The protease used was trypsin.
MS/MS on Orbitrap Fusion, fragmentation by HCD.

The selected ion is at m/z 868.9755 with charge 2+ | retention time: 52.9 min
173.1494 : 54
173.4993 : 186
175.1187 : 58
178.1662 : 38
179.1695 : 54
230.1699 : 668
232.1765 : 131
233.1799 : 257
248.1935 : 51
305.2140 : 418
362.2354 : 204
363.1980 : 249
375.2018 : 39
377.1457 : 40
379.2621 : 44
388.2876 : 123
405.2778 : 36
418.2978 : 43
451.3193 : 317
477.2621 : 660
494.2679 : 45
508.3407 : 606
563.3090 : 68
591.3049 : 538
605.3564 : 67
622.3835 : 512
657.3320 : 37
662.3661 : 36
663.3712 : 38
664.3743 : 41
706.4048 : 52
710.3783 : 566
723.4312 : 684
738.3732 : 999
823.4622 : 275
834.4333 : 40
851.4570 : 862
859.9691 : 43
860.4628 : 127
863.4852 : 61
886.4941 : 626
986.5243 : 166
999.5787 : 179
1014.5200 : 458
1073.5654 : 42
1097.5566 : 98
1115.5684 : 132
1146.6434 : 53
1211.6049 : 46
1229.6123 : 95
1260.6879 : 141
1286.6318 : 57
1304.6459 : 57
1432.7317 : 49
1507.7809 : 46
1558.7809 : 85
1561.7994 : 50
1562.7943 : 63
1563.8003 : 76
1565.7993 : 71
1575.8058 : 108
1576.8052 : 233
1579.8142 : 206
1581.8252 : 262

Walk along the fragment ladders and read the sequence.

With m/z 868.9755 and charge 2+, the precursor has a neutral mass of 1735.936 Da.

y ladder from the C-terminus, baseline water + proton = 19.018:
y1 451.3193: +432.3015 = K(+304.21)
y2 508.3407: +57.0214 = G
y3 622.3835: +114.0428 = N
y4 723.4312: +101.0477 = T
y5 886.4941: +163.0629 = Y
y6 999.5787: +113.0846 = L/I
y7 1146.6434: +147.0647 = F
y8 1260.6879: +114.0445 = N
Last y -> MH+ (whole peptide): 476.26 = a gap that could be D + G, after taking off the terminal +304.21

The b ions, taken from the N-terminus, build up from a proton (1.007):
b1 362.2354: +361.2281 = G with the terminal +304.21
b2 477.2621: +115.0267 = D
b3 591.3049: +114.0428 = N
b4 738.3732: +147.0683 = F
b5 851.4570: +113.0838 = L/I
b6 1014.5200: +163.0630 = Y
b7 1115.5684: +101.0484 = T
b8 1229.6123: +114.0439 = N
b9 1286.6318: +57.0195 = G
Subtracting water and the last b ion from MH+: 432.30 = K(+304.21)

This spectrum was matched to (tmtpro)-GDNFLYTNGK(tmtpro), which has a computed mass of 1735.939 Da. The mass differences alone cannot distinguish L from I.

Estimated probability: 0.99
Fragment ions: 305.21 cleaved tag, 362.24 b1, 375.20 int(NFL), 377.15 int(DNF), 451.32 y1, 477.26 b2, 508.34 y2, 563.31 a3, 591.30 b3, 605.36 y3-NH3, 622.38 y3, 706.40 y4-NH3, 710.38 a4, 723.43 y4, 738.37 b4, 823.46 a5, 834.43 b5-NH3, 851.46 b5, 859.97 prec-H2O^2, 860.46 prec-NH3^2, 886.49 y5, 986.52 a6, 999.58 y6, 1014.52 b6, 1097.56 b7-H2O, 1115.57 b7, 1146.64 y7, 1211.60 b8-H2O, 1229.61 b8, 1260.69 y8, 1286.63 b9